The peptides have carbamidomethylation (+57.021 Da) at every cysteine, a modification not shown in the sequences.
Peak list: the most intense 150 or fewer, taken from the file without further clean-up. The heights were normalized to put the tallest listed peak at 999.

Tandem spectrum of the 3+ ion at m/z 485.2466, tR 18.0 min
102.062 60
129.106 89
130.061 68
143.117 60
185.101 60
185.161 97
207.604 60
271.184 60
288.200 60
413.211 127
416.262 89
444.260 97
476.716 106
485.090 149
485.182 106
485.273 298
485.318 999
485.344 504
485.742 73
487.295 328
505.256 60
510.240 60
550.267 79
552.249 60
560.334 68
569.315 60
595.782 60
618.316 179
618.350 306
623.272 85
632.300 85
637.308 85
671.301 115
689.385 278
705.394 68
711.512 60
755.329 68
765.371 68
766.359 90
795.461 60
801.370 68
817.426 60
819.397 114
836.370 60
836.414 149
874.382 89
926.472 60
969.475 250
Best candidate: AHNLNSQAMAQLR (confidence 99%)
Modifications: none
Calculated monoisotopic mass: 1452.7256 Da
Matched intensity: 24%
Neutral mass: 1452.718 Da
Matched peaks: 487.295 y4, 618.350 y5, 689.385 y6, 836.414 b8, 416.262 y3, 637.308 b6, 550.267 b5, 765.371 b7, 288.200 y2, 817.426 y7

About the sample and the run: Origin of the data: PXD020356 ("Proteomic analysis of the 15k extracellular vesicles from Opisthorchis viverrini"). This sample is of Opisthorchis viverrini origin. The study characterises the proteome of the larger extracellular vesicles (microvesicles pelleting at 15,000 g) released by the liver fluke Opisthorchis viverrini. Vesicles were split into surface-exposed peptides, luminal cargo and membrane-associated proteins, and each fraction was analysed by LC-MS/MS. Experimental condition: material: extracellular vesicles pelleting at 15,000 g (microvesicles); extract: EV cargo (luminal) proteins. The digest was prepared with trypsin. Analysis was carried out on TripleTOF 6600.